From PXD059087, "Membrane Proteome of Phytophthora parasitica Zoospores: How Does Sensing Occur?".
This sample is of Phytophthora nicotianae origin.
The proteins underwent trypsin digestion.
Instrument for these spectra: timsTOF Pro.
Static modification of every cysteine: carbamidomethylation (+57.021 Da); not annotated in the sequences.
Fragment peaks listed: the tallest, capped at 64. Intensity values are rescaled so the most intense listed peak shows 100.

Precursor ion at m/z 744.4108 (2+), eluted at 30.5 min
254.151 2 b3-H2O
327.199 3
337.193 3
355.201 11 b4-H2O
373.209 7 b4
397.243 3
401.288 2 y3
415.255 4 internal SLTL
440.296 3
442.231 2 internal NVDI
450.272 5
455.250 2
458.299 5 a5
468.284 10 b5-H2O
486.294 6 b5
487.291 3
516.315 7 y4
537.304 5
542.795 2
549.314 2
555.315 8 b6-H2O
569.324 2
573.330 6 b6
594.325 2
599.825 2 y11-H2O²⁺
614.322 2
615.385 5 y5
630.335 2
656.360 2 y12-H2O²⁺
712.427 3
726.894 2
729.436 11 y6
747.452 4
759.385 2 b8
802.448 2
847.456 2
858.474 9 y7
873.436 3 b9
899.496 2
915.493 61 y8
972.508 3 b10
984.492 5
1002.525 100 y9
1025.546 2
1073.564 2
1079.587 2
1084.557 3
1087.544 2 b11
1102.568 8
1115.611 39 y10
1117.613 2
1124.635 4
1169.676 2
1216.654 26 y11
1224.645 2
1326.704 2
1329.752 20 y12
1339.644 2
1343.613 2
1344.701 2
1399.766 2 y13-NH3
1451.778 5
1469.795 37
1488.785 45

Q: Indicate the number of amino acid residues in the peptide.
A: The peptide has 14 residues.

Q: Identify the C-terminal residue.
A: Arginine (R).

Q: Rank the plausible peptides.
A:
1) ASLTLSGENVDIIR, 99%